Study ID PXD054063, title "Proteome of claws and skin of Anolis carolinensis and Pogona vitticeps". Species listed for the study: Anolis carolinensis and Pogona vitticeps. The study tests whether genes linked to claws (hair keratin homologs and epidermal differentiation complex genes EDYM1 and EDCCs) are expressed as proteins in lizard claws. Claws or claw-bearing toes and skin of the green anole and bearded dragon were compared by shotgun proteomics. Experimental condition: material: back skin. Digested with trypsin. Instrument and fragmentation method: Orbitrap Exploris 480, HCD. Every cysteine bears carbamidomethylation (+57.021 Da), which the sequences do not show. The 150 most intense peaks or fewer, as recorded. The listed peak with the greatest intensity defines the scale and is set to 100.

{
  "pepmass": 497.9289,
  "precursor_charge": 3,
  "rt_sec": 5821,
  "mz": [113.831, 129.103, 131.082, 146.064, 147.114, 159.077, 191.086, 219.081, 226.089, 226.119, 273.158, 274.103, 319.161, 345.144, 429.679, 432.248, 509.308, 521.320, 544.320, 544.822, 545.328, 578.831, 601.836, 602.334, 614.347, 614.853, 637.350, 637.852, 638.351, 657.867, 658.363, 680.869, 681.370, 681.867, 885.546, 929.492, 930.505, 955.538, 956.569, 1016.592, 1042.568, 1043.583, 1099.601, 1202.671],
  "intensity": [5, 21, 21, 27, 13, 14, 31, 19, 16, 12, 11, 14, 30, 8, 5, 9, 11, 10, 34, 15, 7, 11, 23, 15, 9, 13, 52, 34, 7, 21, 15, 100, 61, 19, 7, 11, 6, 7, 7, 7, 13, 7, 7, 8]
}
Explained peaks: y1 at 147.114 | y3 at 319.161 | y4 at 432.248 | y8 at 885.546 | y9 at 1016.592 | y10++ at 544.320 | y11 at 1202.671 | y11++ at 601.836 | y12++ at 637.350 | y13++ at 680.869 | b2 at 219.081 | y1-H2O at 129.103 | a2 at 191.086 | int SA-CO at 131.082 | int SA at 159.077 | int SAD at 274.103 | int SADA at 345.144 | y10++ M+1 at 544.822 | y10++ M+2 at 545.328 | y11++ M+1 at 602.334 | y12++ M+1 at 637.852 | y12++ M+2 at 638.351 | y13++ M+1 at 681.370 | y13++ M+2 at 681.867
Sequence: MSADAMLRALLGS(fo)K
Match confidence: 85%
Modifications: formylation on S13; Formula: C62H110N18O20S2; Calculated mass: 1490.7585 Da; Bonds covered: 9 of 13; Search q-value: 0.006; Precursor neutral mass: 1490.765 Da; Order not fixed by the main ion series: L7-L10, G12-S13